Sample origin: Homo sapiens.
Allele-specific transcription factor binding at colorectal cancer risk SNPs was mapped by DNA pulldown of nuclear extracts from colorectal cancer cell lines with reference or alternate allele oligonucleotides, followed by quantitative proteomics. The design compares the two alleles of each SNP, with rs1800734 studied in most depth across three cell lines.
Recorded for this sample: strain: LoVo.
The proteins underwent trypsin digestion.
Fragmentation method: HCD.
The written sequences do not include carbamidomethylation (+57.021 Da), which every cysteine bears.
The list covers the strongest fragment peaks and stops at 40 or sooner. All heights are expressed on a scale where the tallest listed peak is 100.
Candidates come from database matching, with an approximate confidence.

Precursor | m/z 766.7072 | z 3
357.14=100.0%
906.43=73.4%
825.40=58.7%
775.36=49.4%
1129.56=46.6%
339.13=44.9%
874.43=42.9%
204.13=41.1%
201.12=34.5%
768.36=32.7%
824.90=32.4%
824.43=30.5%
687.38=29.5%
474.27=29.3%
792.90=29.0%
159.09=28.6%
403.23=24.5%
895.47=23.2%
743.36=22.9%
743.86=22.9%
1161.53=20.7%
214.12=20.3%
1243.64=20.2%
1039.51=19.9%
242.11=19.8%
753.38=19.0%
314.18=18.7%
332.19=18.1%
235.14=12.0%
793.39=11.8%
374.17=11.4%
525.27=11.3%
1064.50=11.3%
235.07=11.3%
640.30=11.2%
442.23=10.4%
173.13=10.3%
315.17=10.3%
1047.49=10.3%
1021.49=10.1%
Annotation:
ion	m/z
y(2) +GK	204.13
y(3) +Q	332.19
y(4) +A	403.23
y(5) +A	474.27
y(7) +NV	687.38
y(8) +H	824.43
y(9) +A	895.47
y(14)(2+)	775.36
y(15)(2+) +V	824.90
y(16)(2+) +Y	906.43
b(3) +[+43.0058]-KSD	374.17
y(3)-H2O	314.18
y(3)-NH3	315.17
b(2)-NH3	242.11
b(3)-NH3	357.14
int. IS-CO	173.13
int. IS	201.12
int. NV	214.12
y(15)(2+)+i	825.40
What it could be:
#1 [+43.0058]-KSDIYVCMISYAHNVAAQGK | almost certain
PTMs: carbamylation on the N-terminus
Error: +2.8 ppm
Explained intensity: 59%
Bonds covered: 11 of 19
Stretches of unproven order: K1-D3, C7-Y11, N14-V15, G19-K20